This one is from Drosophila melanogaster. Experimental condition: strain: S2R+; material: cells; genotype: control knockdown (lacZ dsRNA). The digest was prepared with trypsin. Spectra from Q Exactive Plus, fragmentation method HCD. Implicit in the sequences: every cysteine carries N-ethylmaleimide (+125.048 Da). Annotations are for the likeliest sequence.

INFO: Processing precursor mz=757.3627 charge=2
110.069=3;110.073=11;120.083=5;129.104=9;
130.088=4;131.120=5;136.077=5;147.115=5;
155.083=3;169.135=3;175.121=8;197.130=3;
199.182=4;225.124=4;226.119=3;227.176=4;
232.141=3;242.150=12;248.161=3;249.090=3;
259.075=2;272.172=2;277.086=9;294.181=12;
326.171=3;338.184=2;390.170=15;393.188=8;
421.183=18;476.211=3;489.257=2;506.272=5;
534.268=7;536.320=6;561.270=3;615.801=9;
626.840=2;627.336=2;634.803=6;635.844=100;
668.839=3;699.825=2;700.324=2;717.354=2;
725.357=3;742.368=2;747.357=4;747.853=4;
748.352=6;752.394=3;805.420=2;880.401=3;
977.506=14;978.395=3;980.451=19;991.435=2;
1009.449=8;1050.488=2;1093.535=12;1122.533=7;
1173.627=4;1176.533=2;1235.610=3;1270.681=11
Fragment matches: 175.121 is y1, 338.184 is y2, 536.320 is y4, 752.394 is y6, 980.451 is y7, 1093.535 is y8, 615.801 is y9++, 421.183 is b4, 534.268 is b5, 978.395 is b8, 1176.533 is b10, 155.083 is a2, 393.188 is a4, 506.272 is a5, 748.352 is p-H2O++, 110.073 is imm(H), 136.077 is imm(Y)
Leading candidate: (-17.03)-QATHICTDVVYR, probability 90%
PTMs: cyclisation to pyroglutamate on the N-terminus
Elemental formula: C66H100N18O21S
Measured neutral mass: 1512.711 Da
Order not shown by the fragments: Q1-T3, T7-D8